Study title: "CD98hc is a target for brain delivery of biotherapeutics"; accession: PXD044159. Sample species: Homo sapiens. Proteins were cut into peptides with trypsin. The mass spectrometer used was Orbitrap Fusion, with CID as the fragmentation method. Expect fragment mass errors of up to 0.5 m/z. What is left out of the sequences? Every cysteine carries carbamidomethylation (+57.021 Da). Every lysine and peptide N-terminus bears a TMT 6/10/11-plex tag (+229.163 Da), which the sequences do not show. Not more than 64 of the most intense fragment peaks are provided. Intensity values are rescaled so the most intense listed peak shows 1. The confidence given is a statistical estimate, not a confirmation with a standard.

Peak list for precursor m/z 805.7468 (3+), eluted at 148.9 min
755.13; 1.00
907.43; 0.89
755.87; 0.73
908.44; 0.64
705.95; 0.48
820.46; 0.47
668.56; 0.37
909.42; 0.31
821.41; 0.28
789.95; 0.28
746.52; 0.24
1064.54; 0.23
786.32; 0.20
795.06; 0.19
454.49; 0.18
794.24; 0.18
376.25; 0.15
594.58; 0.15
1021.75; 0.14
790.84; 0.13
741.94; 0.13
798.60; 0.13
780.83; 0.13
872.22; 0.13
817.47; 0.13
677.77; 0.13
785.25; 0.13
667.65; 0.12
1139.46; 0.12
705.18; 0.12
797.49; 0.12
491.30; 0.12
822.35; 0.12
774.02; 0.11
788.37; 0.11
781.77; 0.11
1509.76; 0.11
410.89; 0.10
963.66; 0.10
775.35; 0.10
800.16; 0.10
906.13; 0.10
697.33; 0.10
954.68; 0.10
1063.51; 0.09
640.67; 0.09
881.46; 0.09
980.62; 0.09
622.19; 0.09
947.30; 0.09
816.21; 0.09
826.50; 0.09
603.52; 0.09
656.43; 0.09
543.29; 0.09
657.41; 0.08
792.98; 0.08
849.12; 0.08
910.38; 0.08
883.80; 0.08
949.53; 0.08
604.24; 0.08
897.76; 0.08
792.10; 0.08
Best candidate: AEILCMGNSFGVSPTMDK (90%)
PTMs: only the fixed ones
Intensity explained: 41%
Organism: Homo sapiens
Observed mass: 2414.219 Da
Order not shown by the fragments: A1-I3, C5-M6, G7-S9, G11-V12, P14-T15
Fragment matches: b12^2+ = 755.13; y6 = 907.43; y6 isotope = 908.44; y5 = 820.46; y5 isotope = 821.41; y6^2+ = 454.49; y1 = 376.25; b13^2+ = 798.60; b11^2+ or y4-18 = 705.18; y2 = 491.30; y5^2+ = 410.89; y8 = 1063.51; y3 = 622.19; b6 = 947.30; b9^2+ = 603.52; b4 = 656.43; b3 = 543.29; y3-18 = 604.24; b15^2+ = 897.76